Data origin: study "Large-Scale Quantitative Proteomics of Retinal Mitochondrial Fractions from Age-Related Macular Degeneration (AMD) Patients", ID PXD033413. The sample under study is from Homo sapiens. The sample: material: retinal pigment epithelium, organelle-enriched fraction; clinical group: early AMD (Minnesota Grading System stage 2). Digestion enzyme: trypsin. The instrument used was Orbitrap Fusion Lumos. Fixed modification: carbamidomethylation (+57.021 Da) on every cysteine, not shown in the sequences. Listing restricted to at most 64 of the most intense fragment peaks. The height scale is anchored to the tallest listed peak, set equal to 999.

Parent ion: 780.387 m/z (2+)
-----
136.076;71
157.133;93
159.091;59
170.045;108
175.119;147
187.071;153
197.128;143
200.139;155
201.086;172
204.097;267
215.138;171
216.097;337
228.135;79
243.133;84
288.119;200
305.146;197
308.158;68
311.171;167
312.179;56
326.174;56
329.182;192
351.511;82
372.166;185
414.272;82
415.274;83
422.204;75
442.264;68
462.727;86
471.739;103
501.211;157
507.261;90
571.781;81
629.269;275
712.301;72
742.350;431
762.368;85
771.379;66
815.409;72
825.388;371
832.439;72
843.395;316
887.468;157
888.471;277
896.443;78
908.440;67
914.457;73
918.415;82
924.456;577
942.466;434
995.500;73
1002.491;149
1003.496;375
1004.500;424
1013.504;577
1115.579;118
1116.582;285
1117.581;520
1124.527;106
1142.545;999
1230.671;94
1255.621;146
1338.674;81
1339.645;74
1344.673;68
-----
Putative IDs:
1. AYHEQLTVAEITNA (99%)
Molecular formula: C68H106N18O24
Theoretical neutral mass: 1558.7627 Da
Share of listed intensity explained: 65%
Bonds covered: 10 of 13
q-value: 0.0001
Protein: Tubulin alpha-1C chain (TUBA1C, Q9BQE3)
Protein's organism: Homo sapiens
Termini: one end was not made by the enzyme
Order taken from the database: A1-H3, N13-A14
Fragment ions: 136.08 -> imm Y, 187.07 -> y2-NH3, 197.13 -> int(LT-H2O), 201.09 -> int(AE), 204.10 -> y2, 215.14 -> int(LT), 216.10 -> int(TN), 243.13 -> int(EI), 288.12 -> y3-NH3, 305.15 -> y3, 311.17 -> int(ITN-H2O), 329.18 -> int(ITN), 372.17 -> b3, 422.20 -> b7²⁺, 442.26 -> int(QLTV), 462.73 -> b8-H2O²⁺, 471.74 -> b8²⁺, 501.21 -> b4, 507.26 -> b9²⁺, 571.78 -> b10²⁺, 629.27 -> b5, 742.35 -> b6, 771.38 -> prec-H2O²⁺, 825.39 -> b7-H2O, 843.40 -> b7, 924.46 -> b8-H2O, 942.47 -> b8, 995.50 -> b9-H2O, 1013.50 -> b9, 1124.53 -> b10-H2O, 1142.55 -> b10, 1255.62 -> b11, 1338.67 -> b12-H2O, 1339.65 -> b12-NH3